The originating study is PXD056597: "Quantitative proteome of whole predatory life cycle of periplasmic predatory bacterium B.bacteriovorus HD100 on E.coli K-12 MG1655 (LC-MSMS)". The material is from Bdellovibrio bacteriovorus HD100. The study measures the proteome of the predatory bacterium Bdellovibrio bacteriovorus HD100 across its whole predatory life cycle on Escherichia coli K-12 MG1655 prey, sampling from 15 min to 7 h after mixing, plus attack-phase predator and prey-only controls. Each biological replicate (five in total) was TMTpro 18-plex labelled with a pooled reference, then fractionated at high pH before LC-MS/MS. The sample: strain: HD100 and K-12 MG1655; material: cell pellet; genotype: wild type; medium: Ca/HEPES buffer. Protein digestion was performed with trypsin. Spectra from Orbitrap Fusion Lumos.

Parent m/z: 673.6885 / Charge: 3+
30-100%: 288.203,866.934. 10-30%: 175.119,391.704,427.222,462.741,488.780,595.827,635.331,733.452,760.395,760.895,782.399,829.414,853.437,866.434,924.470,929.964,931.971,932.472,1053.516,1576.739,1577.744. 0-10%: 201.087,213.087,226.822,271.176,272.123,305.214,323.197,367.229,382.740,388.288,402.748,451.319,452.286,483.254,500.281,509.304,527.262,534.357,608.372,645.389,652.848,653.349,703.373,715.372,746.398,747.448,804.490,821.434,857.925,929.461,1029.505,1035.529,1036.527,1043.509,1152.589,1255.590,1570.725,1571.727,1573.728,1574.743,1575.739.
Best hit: (tmtpro)-FGVRPDVDNTNPDLR - secure, 99%
Modifications: a TMTpro tag on the N-terminus | Theoretical neutral mass: 2018.0506 Da | Matched intensity: 46% | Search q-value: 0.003 | Protein's organism: Bdellovibrio bacteriovorus | Neutral mass: 2018.044 Da | Residues whose order the peaks leave open: P5-D6, V7-D8, P12-D13
Assigned peaks:
  288.203 y2
  866.934 b13^2 13C
  866.434 b13^2
  829.414 y7
  488.780 b6^2
  595.827 b8^2
  760.895 b11^2 13C
  175.119 y1
  760.395 b11^2
  1043.509 y9
  1255.590 y11
  305.214 whole tag
  747.448 b4-NH3
  483.254 y4-NH3
  271.176 y2-NH3
  382.740 b4^2
  703.373 b10^2
  500.281 y4
  857.925 b13-NH3^2
  608.372 b3
  509.304 b2
  653.349 b9^2 13C
  652.848 b9^2
  452.286 b1
  715.372 y6